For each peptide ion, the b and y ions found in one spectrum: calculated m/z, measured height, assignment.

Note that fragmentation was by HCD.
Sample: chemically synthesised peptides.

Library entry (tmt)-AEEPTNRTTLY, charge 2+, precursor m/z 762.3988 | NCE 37
559.292	999 (b3)
965.505	959 (y8)
430.250	430 (b2)
1094.548	330 (y9)
757.393	290 (b5)
871.436	230 (b6)
1223.590	230 (y10)
301.207	220 (b1)
514.272	140 (b7++)
671.862	140 (b10++)
615.320	100 (b9++)
653.362	90 (y5)
656.345	90 (b4)
767.405	70 (y6)
182.081	60 (y1)
295.165	50 (y2)
868.452	40 (y7)
547.777	30 (y9++)

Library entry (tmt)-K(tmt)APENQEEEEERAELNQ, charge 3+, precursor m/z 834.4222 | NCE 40
587.428	999 (b1)
442.784	899 (b4++)
329.736	809 (b2++)
499.805	759 (b5++)
294.218	729 (b1++)
563.835	659 (b6++)
658.465	659 (b2)
147.076	539 (y1)
628.356	529 (b7++)
859.427	350 (y7)
692.877	340 (b8++)
261.119	310 (y2)
998.604	300 (b5)
1246.555	270 (y10)
757.399	260 (b9++)
730.384	250 (y6)
988.469	240 (y8)
1117.512	240 (y9)
1375.597	190 (y11)
884.561	150 (b4)
886.441	150 (b11++)
821.920	120 (b10++)
1064.532	110 (b14++)

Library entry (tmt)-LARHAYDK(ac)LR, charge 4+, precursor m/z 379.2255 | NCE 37
354.229	999 (b4++)
288.203	979 (y2)
175.119	969 (y1)
528.793	689 (b7++)
573.336	689 (y4)
285.700	679 (b3++)
458.309	649 (y3)
389.748	589 (b5++)
570.393	440 (b3)
236.489	160 (b4+++)
414.291	150 (b2)
343.254	140 (b1)
471.280	120 (b6++)
736.399	90 (y5)

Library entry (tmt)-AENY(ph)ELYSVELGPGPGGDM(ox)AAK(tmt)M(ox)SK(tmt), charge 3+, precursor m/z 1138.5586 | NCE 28
868.957	999 (y13++)
897.468	929 (y14++)
1111.582	589 (y18++)
628.859	519 (y7++)
954.010	400 (y15++)
791.920	360 (y11++)
1029.449	310 (b6)
1192.512	240 (b7)
1018.531	220 (y16++)
376.276	200 (y1)
430.250	150 (b2)
301.207	120 (b1)
916.365	120 (b5)
1507.656	110 (b10)
463.308	90 (y2)
555.341	80 (y6++)
820.431	80 (y12++)
1193.113	80 (y19++)
1620.740	80 (b11)
787.323	70 (b4)
1677.761	70 (b12)
1068.066	60 (y17++)
1279.545	60 (b8)

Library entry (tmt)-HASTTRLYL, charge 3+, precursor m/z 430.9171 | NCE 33
367.229	999 (b1)
132.102	746 (y1)
442.251	445 (b6++)
184.118	337 (b1++)
766.446	301 (y6)
665.398	253 (y5)
295.165	229 (y2)
263.153	217 (b3++)
853.478	217 (y7)
498.793	205 (b7++)
580.325	205 (b8++)
438.266	193 (b2)
219.637	132 (b2++)
525.298	72 (b3)
564.350	72 (y4)
924.515	36 (y8)
333.203	24 (y5++)

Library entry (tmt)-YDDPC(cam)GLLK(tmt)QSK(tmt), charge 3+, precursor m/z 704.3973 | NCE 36
744.952	999 (y9++)
623.287	879 (b3)
508.260	210 (b2)
591.366	120 (y3)
463.308	110 (y2)
802.466	110 (y10++)
376.276	80 (y1)
393.234	70 (b1)
531.358	70 (y5++)
760.913	70 (b9++)
948.624	70 (y4)
474.816	60 (y4++)
859.979	60 (y11++)
937.392	60 (b6)
616.411	50 (y7++)
1050.476	50 (b7)
696.426	40 (y8++)
824.942	40 (b10++)
1061.708	40 (y5)
1163.560	40 (b8)
868.458	30 (b11++)
1231.814	30 (y7)
587.900	20 (y6++)
880.371	20 (b5)
1488.897	10 (y9)

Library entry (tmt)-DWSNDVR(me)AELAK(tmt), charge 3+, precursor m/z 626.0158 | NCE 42
515.335	999 (y7++)
847.378	539 (b5)
345.197	390 (b1)
447.313	230 (y2)
376.276	200 (y1)
560.397	190 (y3)
760.477	180 (y5)
531.276	110 (b2)
689.440	110 (y4)
766.425	90 (y11++)
618.308	70 (b3)
732.351	70 (b4)
946.447	40 (b6)
465.800	30 (y6++)
658.825	30 (b9++)
673.385	30 (y10++)
558.785	20 (b7++)
572.848	10 (y8++)

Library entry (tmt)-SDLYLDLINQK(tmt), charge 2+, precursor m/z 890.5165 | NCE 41
432.229	999 (b2)
936.488	619 (b6)
545.313	390 (b3)
708.377	330 (b4)
618.377	270 (y3)
376.276	260 (y1)
504.334	160 (y2)
1049.572	130 (b7)
317.202	120 (b1)
821.461	100 (b5)
844.545	100 (y5)
731.461	90 (y4)
959.572	50 (y6)
1162.656	40 (b8)
1072.656	30 (y7)
1235.720	20 (y8)
1276.699	20 (b9)
1348.804	10 (y9)

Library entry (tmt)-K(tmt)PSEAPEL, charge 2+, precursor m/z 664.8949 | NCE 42
450.781	999 (b4++)
587.428	400 (b1)
358.197	370 (y3)
486.300	350 (b5++)
900.555	160 (b4)
534.826	90 (b6++)
599.348	90 (b7++)
971.593	60 (b5)
261.145	50 (y2)
132.102	30 (y1)
429.234	30 (y4)
771.513	30 (b3)

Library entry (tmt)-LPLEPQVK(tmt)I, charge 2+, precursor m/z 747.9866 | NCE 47
343.254	999 (b1)
489.360	390 (y2)
813.540	310 (y5)
682.434	210 (b4)
588.428	200 (y3)
440.307	160 (b2)
553.391	120 (b3)
716.487	60 (y4)
907.545	20 (b6)
942.582	20 (y6)
1152.719	20 (y8)
779.486	10 (b5)

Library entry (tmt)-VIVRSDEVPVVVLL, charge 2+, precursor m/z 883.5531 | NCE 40
662.395	999 (b10++)
612.861	949 (b9++)
514.801	440 (b7++)
711.930	420 (b11++)
662.895	400 (y12++)
613.361	360 (y11++)
564.335	300 (b8++)
1028.594	210 (b7)
1127.662	160 (b8)
899.551	130 (b6)
1323.783	130 (b10)
245.186	100 (y2)
329.239	90 (b1)
442.323	70 (b2)
1422.852	70 (b11)
1324.783	60 (y12)
541.391	50 (b3)
761.464	50 (b12++)
132.102	20 (y1)
697.492	10 (b4)
1224.715	10 (b9)
1521.920	10 (b12)

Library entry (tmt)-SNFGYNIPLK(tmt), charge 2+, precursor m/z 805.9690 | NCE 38
586.413	999 (y3)
912.441	629 (b6)
376.276	440 (y1)
1025.525	260 (b7)
635.335	200 (b4)
431.245	190 (b2)
798.398	180 (b5)
317.202	130 (b1)
578.314	130 (b3)
699.497	90 (y4)
489.360	70 (y2)
813.540	50 (y5)
1033.624	50 (y7)
976.603	30 (y6)
1235.662	30 (b9)
1180.693	20 (y8)
1294.736	10 (y9)

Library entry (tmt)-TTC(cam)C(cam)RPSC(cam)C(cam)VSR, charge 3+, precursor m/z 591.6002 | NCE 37
865.365	999 (y7)
706.791	280 (b9++)
799.841	280 (b11++)
175.119	230 (y1)
454.718	220 (b5++)
626.775	200 (b8++)
768.313	180 (y6)
756.325	150 (b10++)
432.266	110 (b2)
681.281	110 (y5)
721.791	100 (y11++)
752.327	100 (b4)
546.760	90 (b7++)
433.186	70 (y7++)
262.151	60 (y2)
521.250	60 (y4)
331.218	40 (b1)
671.268	40 (y10++)
361.219	30 (y3)

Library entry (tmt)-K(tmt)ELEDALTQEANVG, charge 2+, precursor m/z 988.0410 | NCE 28
900.991	999 (b12++)
808.451	909 (b10++)
843.969	789 (b11++)
950.525	659 (b13++)
743.930	350 (b9++)
629.376	250 (b7++)
679.900	200 (b8++)
1073.624	170 (b5)
1257.745	160 (b7)
1144.661	90 (b6)
1358.793	80 (b8)
958.597	60 (b4)
587.428	50 (b1)
716.471	50 (b2)
289.151	40 (y3)
829.555	40 (b3)
175.108	30 (y2)
489.230	30 (y5)
617.289	30 (y6)
718.337	30 (y7)
1486.852	30 (b9)
1615.894	30 (b10)
360.188	20 (y4)
1686.931	10 (b11)